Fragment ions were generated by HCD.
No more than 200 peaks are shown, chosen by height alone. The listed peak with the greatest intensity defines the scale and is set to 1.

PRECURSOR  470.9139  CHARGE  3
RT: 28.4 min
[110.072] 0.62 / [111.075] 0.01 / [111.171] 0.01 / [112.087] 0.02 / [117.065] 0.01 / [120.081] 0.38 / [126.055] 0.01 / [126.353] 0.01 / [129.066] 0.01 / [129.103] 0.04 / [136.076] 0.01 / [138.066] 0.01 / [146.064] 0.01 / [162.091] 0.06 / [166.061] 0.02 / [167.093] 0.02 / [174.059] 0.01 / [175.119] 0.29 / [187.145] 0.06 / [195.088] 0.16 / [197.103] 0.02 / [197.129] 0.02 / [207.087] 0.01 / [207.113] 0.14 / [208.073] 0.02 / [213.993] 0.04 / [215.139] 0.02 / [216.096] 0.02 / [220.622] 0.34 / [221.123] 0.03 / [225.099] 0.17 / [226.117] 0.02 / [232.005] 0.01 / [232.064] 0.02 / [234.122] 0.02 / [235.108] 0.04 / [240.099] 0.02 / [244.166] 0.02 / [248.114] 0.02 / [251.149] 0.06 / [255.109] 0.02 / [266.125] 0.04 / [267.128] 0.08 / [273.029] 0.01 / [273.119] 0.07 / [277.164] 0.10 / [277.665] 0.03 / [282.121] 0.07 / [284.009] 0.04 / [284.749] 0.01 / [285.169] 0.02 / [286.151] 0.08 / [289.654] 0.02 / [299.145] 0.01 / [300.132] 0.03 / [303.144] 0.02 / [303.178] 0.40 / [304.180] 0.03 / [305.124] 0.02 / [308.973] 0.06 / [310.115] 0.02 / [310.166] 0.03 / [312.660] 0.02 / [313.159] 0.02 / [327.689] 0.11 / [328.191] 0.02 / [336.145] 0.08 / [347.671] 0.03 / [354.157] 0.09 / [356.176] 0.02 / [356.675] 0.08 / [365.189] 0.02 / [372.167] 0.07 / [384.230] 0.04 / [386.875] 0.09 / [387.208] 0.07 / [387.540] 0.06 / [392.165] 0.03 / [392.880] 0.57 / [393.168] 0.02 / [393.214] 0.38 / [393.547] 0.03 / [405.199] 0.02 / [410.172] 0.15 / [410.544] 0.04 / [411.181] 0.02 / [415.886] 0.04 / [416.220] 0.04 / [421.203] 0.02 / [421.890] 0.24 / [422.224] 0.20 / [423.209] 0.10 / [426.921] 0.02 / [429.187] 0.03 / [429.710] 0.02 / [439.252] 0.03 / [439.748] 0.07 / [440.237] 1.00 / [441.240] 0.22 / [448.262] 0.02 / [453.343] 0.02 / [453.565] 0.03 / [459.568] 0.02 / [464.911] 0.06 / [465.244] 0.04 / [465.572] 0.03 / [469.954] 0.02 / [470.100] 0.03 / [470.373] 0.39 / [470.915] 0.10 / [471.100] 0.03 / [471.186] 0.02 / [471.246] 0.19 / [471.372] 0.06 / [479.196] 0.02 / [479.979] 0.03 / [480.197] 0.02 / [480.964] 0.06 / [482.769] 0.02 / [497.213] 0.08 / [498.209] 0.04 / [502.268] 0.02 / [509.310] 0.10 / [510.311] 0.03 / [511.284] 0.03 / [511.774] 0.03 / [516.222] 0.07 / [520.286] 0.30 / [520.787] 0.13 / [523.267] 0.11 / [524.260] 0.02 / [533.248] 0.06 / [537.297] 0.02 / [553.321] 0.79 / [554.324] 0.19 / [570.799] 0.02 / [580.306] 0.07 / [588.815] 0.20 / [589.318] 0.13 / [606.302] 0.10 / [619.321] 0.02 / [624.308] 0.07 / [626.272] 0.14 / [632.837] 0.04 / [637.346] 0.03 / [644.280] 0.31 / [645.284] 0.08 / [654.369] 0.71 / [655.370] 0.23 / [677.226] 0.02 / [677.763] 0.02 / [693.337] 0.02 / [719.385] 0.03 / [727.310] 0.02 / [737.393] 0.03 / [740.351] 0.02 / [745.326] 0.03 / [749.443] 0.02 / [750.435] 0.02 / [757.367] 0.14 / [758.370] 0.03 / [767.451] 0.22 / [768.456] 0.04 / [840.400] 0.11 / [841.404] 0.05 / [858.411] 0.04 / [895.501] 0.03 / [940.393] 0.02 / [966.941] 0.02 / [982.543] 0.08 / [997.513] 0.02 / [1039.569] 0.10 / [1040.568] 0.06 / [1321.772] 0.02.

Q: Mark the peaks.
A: 110.072 [imm. H], 111.075 [imm. H 13C], 112.087 [imm. R-NH3], 120.081 [imm. F], 167.093 [int HG-CO], 175.119 [y1], 187.145 [int LT-CO], 195.088 [int HG], 197.103 [int SH-CO], 197.129 [int LT-H2O], 207.087 [int SH-H2O], 207.113 [a2], 215.139 [int LT], 216.096 [int SQ], 220.622 [y3²⁺], 221.123 [y3²⁺ 13C], 225.099 [int SH], 235.108 [b2], 251.149 [int LH], 255.109 [int GSQ-H2O], 266.125 [int HQ], 273.119 [int GSQ], 277.164 [y4²⁺], 277.665 [y4²⁺ 13C], 282.121 [int SHG], 285.169 [y2-H2O], 286.151 [y2-NH3], 303.178 [y2], 304.180 [y2 13C], 327.689 [y5²⁺], 328.191 [y5²⁺ 13C], 354.157 [b3-H2O], 372.167 [b3], 384.230 [y6²⁺], 392.880 [y10³⁺], 393.214 [y10³⁺ 13C], 393.547 [y10³⁺ 13C2], 421.890 [y11³⁺], 422.224 [y3-H2O], 423.209 [y3-NH3], 429.187 [b4], 429.710 [b8²⁺], 439.252 [y7-H2O²⁺], 439.748 [y7-NH3²⁺], 440.237 [y3], 441.240 [y3 13C], 448.262 [y7²⁺], 464.911 [prec-H2O³⁺], 465.244 [prec-H2O³⁺ 13C], 470.915 [prec³⁺], 482.769 [y8-H2O²⁺], 498.209 [b5-H2O], 511.284 [y9-H2O²⁺], 511.774 [y9-NH3²⁺], 516.222 [b5], 520.286 [y9²⁺], 520.787 [y9²⁺ 13C], 553.321 [y4], 554.324 [y4 13C], 580.306 [y10-NH3²⁺], 588.815 [y10²⁺], 589.318 [y10²⁺ 13C], 626.272 [b6-H2O], 637.346 [y5-NH3], 644.280 [b6], 645.284 [b6 13C], 654.369 [y5], 655.370 [y5 13C], 749.443 [y6-H2O], 757.367 [b7], 758.370 [b7 13C], 767.451 [y6], 768.456 [y6 13C], 840.400 [b8-H2O], 841.404 [b8-H2O 13C], 858.411 [b8], 982.543 [y8], 1039.569 [y9], 1040.568 [y9 13C]

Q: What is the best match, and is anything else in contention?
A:
1. FSHGSQLTLHQR: 99%